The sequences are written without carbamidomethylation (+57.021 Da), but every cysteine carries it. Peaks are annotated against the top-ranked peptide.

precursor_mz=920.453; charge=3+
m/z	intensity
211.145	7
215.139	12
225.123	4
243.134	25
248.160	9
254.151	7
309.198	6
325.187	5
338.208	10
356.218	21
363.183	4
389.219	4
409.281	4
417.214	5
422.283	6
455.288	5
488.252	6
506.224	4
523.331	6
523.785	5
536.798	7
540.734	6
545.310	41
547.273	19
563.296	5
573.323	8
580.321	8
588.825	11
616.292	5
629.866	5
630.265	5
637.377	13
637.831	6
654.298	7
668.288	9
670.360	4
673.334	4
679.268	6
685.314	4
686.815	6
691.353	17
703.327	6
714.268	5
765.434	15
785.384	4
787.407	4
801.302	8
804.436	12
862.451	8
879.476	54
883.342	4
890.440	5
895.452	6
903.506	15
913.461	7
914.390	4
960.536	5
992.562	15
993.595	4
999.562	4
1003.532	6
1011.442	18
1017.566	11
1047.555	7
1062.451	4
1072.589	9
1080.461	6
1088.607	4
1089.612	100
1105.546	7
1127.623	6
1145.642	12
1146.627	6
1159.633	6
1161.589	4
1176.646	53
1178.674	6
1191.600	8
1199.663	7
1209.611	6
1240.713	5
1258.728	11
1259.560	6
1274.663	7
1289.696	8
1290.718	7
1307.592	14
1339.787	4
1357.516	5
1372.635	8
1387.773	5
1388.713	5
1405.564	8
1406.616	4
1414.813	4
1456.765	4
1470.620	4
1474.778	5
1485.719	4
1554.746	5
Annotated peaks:
309.198 → y2 +QR[Label:13C(6)]
422.283 → y3 +L
523.331 → y4 +T
637.377 → y5 +N
765.434 → y6 +Q
879.476 → y7 +N
992.562 → y8 +I
1089.612 → y9 +P
545.310 → y9^2+
1176.646 → y10 +S
588.825 → y10^2+
679.268 → b11^2+
1470.620 → b12 +L
862.451 → y7-NH3
1072.589 → y9-NH3
536.798 → y9-NH3^2+
254.151 → b3-H3PO4
417.214 → b4-H3PO4
488.252 → b5-H3PO4
1259.560 → b11-H3PO4
1372.635 → b12-H3PO4
1485.719 → b13-H3PO4
211.145 → int. PI
215.139 → int. TL
325.187 → int. PIN
Top candidate: ALS[Phospho]YAS[Phospho]LDK[Label:2H(4)]EDLLSPINQNTLQR[Label:13C(6)] [secure]
Molecular formula: C106[13C]6H183[2H]4N31O45P2 | Theoretical neutral mass: 2758.3225 Da | Backbone bonds with an ion: 11 of 22 | Source protein: Rapamycin-insensitive companion of mTOR (RICTOR, Q6R327) | Species: Homo sapiens | Neutral mass: 2758.337 Da | Stretches of unproven order: A1-D11, Q22-R23

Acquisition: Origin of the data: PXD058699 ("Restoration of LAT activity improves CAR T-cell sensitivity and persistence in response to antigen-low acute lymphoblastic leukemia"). Organism of origin: Homo sapiens. Conditions of this sample: strain: Jurkat (CD22BBz CAR clone) co-incubated with NALM6; material: cells; time: 15 min co-incubation; extract: phosphopeptides (TiO2 and Fe-NTA enrichment); fraction: high pH fraction 6. The digesting enzyme was trypsin. Acquisition: HCD on Q Exactive HF-X.